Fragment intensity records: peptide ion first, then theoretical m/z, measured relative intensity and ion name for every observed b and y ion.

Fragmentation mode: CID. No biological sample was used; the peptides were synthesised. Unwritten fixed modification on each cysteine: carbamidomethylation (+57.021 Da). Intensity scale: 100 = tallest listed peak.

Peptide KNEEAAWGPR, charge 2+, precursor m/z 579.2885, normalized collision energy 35
175.119	1	y1
243.145	4	b2
272.172	3	y2
286.637	1	b5 2+
322.156	1	b6 2+
329.177	22	y6 2+
329.193	22	y3
372.188	4	b3
393.698	1	y7 2+
415.196	1	b7 2+
458.220	1	y8 2+
492.233	1	b9 2+
501.230	4	b4
515.241	22	y9 2+
515.273	22	y4
572.267	5	b5
586.310	19	y5
643.305	5	b6
657.347	37	y6
786.389	35	y7
829.384	9	b7
886.405	3	b8
915.432	42	y8
983.458	1	b9
1029.475	100	y9

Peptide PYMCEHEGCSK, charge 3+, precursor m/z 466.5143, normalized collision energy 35
147.113	1	y1
226.102	1	y4 2+
234.145	5	y2
261.123	13	b2
359.153	7	y6 2+
392.164	1	b3
394.175	1	y3
409.652	15	b6 2+
451.197	14	y4
474.173	2	b7 2+
502.684	1	b8 2+
503.689	18	y8 2+
552.195	1	b4
569.210	100	y9 2+
580.240	16	y5
582.699	2	b9 2+
626.215	2	b10 2+
650.741	73	y10 2+
681.237	2	b5
717.298	5	y6
818.296	1	b6
846.341	4	y7
947.339	1	b7
1004.360	1	b8
1006.372	3	y8
1137.412	1	y9
1164.391	1	b9

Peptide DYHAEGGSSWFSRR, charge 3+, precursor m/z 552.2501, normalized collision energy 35
166.114	1	y2 2+
175.119	2	y1
244.100	1	b4 2+
279.098	1	b2
283.164	1	y4 2+
308.622	1	b5 2+
331.220	2	y2
365.643	1	b7 2+
376.204	1	y5 2+
409.159	1	b8 2+
416.156	18	b3
418.252	2	y3
463.236	3	y7 2+
487.194	9	b4
491.746	2	y8 2+
520.257	27	y9 2+
545.715	16	b10 2+
565.320	1	y4
584.778	37	y10 2+
616.236	5	b5
619.249	3	b11 2+
620.297	100	y11 2+
688.826	20	y12 2+
730.279	1	b7
740.816	4	b13 2+
751.400	1	y5
770.358	1	y13 2+
817.311	1	b8
838.432	1	y6
904.343	1	b9
925.464	1	y7
982.485	1	y8
1039.507	1	y9
1090.422	1	b10
1237.491	1	b11

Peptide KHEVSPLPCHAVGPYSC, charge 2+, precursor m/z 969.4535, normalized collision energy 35
395.204	2	b3
429.144	2	y3
494.272	7	b4
526.197	19	y4
574.237	1	y10 2+
581.304	11	b5
583.218	44	y5
593.295	1	b10 2+
628.814	2	b11 2+
678.348	7	b12 2+
678.357	7	b6
679.305	1	y12 2+
682.286	18	y6
706.859	4	b13 2+
722.821	2	y13 2+
753.324	11	y7
755.385	5	b14 2+
791.441	57	b7
836.877	43	y15 2+
836.917	43	b15 2+
880.433	54	b16 2+
888.494	3	b8
890.383	17	y8
905.406	92	y16 2+
1048.524	8	b9
1050.413	3	y9
1147.466	100	y10
1185.583	24	b10
1256.620	34	b11
1260.550	4	y11
1355.689	89	b12
1357.603	54	y12
1412.710	26	b13
1444.635	39	y13
1509.763	1	b14
1543.703	15	y14
1672.746	17	y15
1672.826	17	b15
1809.805	1	y16